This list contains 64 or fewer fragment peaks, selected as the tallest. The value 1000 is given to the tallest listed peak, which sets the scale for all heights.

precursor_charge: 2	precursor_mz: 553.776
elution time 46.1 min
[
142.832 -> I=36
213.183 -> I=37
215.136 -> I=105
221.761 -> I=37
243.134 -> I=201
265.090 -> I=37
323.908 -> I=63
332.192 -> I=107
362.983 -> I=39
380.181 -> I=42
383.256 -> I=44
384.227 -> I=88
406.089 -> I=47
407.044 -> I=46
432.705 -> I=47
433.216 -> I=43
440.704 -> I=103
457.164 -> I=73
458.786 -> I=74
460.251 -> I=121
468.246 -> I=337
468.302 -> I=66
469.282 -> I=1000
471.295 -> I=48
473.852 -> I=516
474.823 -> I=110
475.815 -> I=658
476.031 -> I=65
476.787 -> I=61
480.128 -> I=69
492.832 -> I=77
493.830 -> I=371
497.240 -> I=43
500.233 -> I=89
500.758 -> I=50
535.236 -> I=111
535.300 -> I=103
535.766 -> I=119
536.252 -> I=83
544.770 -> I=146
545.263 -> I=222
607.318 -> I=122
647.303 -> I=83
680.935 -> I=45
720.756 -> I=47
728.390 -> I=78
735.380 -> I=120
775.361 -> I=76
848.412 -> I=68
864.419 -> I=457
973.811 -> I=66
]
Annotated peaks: a2 = 215.14 | b2 = 243.13 | y3 = 332.19 | y4 = 460.25 | y8 2+ = 497.24 | b4 = 500.23 | prec-H2O 2+ = 544.77 | prec-NH3 2+ = 545.26 | y5 = 607.32 | b5 = 647.30 | y6 = 735.38 | b6 = 775.36 | y7 = 864.42
Suggested sequence: LEEQFQQGK
Chance of being right: 0.99
Mods: none
Monoisotopic mass: 1105.5404 Da
Matched intensity: 27%
Protein match: Small ribosomal subunit protein eS8 (RPS8, P62241)
Species: Homo sapiens
Observed mass: 1105.537 Da
Stretches of unproven order: Q7-K9

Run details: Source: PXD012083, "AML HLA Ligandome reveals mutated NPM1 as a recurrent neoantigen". The sample was taken from Homo sapiens. Protease treatment was omitted before the peptides were measured. Fragmentation was done with CID.